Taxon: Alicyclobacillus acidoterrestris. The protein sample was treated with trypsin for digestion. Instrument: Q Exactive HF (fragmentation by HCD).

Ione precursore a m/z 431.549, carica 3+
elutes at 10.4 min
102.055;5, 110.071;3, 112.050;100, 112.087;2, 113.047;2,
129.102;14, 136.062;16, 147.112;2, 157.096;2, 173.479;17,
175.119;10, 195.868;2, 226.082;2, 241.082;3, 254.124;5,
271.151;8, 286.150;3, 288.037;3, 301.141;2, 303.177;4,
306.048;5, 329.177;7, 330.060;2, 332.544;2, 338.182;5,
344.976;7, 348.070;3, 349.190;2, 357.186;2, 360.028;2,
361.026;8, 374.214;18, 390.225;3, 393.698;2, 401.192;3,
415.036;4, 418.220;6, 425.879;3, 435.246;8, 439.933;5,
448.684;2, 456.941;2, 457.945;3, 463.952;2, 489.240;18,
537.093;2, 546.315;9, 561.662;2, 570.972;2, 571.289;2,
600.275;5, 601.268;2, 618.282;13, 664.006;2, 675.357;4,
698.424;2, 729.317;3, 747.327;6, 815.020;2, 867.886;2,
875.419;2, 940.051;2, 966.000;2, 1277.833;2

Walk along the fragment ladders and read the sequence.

Precursor m/z 431.549 at 3+ works out to 1291.625 Da neutral mass.

y ions read from the C-terminal end; the starting point is water plus a proton (19.018):
y1 175.119: +156.101 = R
y2 303.177: +128.058 = Q
y3 374.214: +71.037 = A
y4 489.240: +115.026 = D
y5 618.282: +129.042 = E
y6 747.327: +129.045 = E
y7 875.419: +128.092 = K
Last y -> MH+ (whole peptide): 417.21 = an unresolved gap

Stepping through the b ions from the N-terminus, beginning from a proton (1.007):
b2 271.151: +270.144 = a gap consistent with N + R
b3 418.220: +147.069 = F
b4 546.315: +128.095 = K
b5 675.357: +129.042 = E

Reading, N- to C-terminus: <270.144>FKEEDAQR (unresolved stretches are given as masses).

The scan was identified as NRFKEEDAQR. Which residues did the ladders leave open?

270.144 = NR (calculated 270.144)
Whole peptide: calculated 1291.627 Da, measured 1291.625.

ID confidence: 99%
Matched peaks: 102.055 -> E immonium; 112.087 -> R-NH3 immonium; 175.119 -> y1; 254.124 -> b2-NH3; 271.151 -> b2; 286.150 -> y2-NH3; 303.177 -> y2; 329.177 -> b5-H2O^2; 338.182 -> b5^2; 357.186 -> y3-NH3; 374.214 -> y3; 390.225 -> a3; 393.698 -> b6-H2O^2; 401.192 -> b3-NH3; 418.220 -> b3; 489.240 -> y4; 546.315 -> b4; 600.275 -> y5-H2O; 618.282 -> y5; 675.357 -> b5; 729.317 -> y6-H2O; 747.327 -> y6; 875.419 -> y7